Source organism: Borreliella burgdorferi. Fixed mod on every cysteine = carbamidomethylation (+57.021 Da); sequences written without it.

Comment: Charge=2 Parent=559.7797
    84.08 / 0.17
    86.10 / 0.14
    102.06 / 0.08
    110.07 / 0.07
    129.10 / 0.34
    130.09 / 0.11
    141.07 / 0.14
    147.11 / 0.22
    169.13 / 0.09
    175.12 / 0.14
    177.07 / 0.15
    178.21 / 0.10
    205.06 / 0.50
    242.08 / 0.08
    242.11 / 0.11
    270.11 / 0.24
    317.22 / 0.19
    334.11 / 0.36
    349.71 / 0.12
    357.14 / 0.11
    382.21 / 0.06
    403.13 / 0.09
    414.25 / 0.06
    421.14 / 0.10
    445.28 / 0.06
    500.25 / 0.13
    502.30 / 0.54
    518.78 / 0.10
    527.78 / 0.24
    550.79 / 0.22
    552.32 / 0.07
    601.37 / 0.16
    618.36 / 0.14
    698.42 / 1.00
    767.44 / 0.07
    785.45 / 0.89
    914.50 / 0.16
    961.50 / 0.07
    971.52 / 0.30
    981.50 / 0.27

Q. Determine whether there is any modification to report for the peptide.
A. Yes, this peptide has oxidation on M1.

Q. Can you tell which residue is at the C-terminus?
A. Residue: lysine (K).

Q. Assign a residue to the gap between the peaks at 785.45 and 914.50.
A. That is a gap of 129.05, so it matches glutamate (E) (residue mass 129.04).

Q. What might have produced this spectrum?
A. M[Oxidation]GESPVGQGIK (99%)

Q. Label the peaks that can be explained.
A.
imm K-17: 84.08
imm L/I: 86.10
imm E: 102.06
y1-18: 129.10
y1-17: 130.09
b2-64: 141.07
y1: 147.11
a2: 177.07
b2: 205.06
b3-64: 270.11
y3: 317.22
b3: 334.11
y7^2: 349.71
b4-64: 357.14
int. PVGQ: 382.21
b4-18: 403.13
b4: 421.14
y4: 445.28
y5: 502.30
precursor-64^2: 527.78
int. PVGQGI: 552.32
y6: 601.37
y7: 698.42
y8-18: 767.44
y8: 785.45
y9: 914.50
y10: 971.52

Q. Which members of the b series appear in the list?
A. b2, b3 and b4.

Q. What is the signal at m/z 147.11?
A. The m/z 147.11 peak is y1, meaning the last residue (K), charge 1+.

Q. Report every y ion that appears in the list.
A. y1, y3, y4, y5, y6, y7, y8, y9 and y10.

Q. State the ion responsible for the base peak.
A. Assignment for m/z 698.42: y7, i.e. the last 7 residues (PVGQGIK), charge 1+.